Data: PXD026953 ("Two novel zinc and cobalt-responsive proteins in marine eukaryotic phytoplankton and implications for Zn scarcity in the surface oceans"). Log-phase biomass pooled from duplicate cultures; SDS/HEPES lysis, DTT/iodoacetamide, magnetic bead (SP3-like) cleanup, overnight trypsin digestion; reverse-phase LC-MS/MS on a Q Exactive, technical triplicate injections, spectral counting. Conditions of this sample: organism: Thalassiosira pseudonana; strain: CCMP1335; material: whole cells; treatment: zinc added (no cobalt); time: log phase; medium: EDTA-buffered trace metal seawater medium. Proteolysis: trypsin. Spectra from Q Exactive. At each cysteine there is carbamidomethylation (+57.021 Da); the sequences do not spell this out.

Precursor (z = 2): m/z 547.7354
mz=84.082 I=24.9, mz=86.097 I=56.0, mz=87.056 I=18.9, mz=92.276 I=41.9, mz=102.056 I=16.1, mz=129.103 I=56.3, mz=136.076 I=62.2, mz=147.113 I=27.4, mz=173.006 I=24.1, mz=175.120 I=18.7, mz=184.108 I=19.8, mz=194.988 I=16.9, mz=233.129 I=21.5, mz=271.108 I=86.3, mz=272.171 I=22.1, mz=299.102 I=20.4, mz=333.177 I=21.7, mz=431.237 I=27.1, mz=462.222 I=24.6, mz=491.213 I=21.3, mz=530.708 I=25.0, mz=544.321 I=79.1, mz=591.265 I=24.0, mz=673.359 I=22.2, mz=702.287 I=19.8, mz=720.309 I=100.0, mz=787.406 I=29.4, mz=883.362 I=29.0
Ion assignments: 147.113 y(1) +K, 333.177 y(3) +GE, 462.222 y(4) +E, 591.265 y(5) +E, 720.309 y(6) +E, 883.362 y(7) +Y, 129.103 y(1)-H2O, 702.287 y(6)-H2O, 87.056 a(1), 184.108 a(2), 84.082 Imm-K-NH3, 102.056 Imm-E, 136.076 Imm-Y
Interpretation: NPYEEEGEK 99%
Mods: none
Chemical formula: C46H67N11O20
Intensity explained: 46%
Cleavages seen: 6 of 8
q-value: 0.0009